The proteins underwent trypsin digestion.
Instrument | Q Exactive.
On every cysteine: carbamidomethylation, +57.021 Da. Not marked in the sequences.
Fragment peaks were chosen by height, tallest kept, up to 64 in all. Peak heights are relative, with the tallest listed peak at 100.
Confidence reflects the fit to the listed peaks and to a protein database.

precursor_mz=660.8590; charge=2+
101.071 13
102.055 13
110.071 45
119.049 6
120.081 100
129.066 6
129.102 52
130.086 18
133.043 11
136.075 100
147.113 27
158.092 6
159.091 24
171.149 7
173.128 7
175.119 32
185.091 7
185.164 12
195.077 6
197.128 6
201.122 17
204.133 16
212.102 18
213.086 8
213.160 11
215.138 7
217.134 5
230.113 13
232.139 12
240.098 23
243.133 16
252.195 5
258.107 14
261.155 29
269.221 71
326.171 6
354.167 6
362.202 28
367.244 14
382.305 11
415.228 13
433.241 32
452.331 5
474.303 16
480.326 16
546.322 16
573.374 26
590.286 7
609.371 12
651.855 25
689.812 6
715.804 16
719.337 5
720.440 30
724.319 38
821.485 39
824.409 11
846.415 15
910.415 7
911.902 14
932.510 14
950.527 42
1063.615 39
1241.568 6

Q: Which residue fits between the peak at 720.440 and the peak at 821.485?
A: With a residue mass of 101.048, threonine (T) matches the gap of 101.045.

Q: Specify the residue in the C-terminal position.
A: It is arginine (R).

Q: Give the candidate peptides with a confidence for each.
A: QEIETFVSLVR
ID confidence: secure

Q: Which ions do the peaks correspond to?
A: y_1 (175.119), y_4 (474.303), y_5 (573.374), y_6 (720.440), y_7 (821.485), y_8 (950.527), y_9 (1063.615), b_2 (258.107), y_1-NH3 (158.092), y_8-H2O (932.510), b_2-H2O (240.098), b_3-NH3 (354.167), a_1 (101.071), a_2 (230.113), prec-H2O(2+) (651.855), imm(E) (102.055), imm(F) (120.081)

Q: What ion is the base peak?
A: m/z 120.081 corresponds to imm(F), i.e. the immonium ion of phenylalanine.

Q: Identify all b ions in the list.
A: b2.